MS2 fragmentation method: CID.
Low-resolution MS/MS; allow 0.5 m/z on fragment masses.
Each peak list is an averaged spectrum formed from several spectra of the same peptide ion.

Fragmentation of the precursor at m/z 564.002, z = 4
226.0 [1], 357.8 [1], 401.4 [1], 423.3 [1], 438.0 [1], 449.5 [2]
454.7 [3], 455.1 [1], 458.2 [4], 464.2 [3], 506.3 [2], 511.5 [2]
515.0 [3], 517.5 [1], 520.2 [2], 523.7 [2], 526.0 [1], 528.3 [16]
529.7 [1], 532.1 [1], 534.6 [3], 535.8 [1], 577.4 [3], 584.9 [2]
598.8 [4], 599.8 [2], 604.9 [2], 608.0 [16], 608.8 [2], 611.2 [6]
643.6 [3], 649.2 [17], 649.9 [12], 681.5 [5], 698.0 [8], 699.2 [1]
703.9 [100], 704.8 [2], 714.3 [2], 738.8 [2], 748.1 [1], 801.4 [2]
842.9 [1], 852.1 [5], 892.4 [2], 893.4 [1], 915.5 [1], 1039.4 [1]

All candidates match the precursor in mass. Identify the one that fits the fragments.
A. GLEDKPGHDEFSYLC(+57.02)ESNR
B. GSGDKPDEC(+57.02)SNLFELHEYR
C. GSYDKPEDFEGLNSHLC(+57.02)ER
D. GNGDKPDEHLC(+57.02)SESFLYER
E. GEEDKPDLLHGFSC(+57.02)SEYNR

C: GSYDKPEDFEGLNSHLC(+57.02)ER.

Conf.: confident, 99%
Labelled peaks:
y11+++ 454.7
y7++ 458.2
y3 464.2
y8++ 515.0
y4 577.4
y10-H2O++ 598.8
y10++ 608.0
y15+++ 611.2
y11++ 681.5
y17-H2O+++ or y17-NH3+++ 698.0
y17+++ 703.9
y14++ 852.1